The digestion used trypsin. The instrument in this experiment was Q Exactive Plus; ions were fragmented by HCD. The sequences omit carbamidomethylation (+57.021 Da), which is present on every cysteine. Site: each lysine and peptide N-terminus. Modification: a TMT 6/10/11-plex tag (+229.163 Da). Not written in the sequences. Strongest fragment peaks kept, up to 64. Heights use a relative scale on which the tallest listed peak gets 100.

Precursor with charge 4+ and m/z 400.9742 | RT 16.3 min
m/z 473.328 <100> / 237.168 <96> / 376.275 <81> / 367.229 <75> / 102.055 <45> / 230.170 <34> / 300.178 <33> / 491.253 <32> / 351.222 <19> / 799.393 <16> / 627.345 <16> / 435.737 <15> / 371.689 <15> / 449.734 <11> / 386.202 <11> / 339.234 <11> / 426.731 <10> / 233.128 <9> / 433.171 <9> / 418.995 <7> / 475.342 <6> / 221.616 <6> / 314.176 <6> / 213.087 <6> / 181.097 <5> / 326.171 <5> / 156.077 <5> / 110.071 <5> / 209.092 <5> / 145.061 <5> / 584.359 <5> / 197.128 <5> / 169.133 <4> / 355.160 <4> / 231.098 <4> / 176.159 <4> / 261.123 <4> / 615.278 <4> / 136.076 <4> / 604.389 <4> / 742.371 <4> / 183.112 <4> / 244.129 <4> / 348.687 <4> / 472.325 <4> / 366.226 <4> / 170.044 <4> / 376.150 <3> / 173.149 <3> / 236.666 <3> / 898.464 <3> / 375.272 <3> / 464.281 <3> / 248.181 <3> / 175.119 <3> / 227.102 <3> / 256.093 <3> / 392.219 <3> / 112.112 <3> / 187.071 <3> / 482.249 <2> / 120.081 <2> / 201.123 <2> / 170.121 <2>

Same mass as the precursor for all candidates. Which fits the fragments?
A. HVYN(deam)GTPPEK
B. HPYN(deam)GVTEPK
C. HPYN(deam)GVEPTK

Answer: B, HPYN(deam)GVTEPK.

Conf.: 99%
What each peak is:
102.055	imm E
110.071	imm H
136.076	imm Y
183.112	internal VT-H2O
201.123	internal VT
209.092	internal EP-H2O
213.087	internal TE-H2O
227.102	internal EP
230.170	intact tag
231.098	internal TE
233.128	internal PY-CO
237.168	y2(2+)
261.123	internal PY
314.176	b3(2+)
339.234	a1
367.229	b1
371.689	b4(2+)
376.150	internal PYN(deam)
376.275	y1
433.171	internal PYN(deam)G
449.734	b6(2+)
464.281	b2
473.328	y2
491.253	b7-H2O(2+)
584.359	y3-H2O
627.345	b3
742.371	b4
799.393	b5
898.464	b6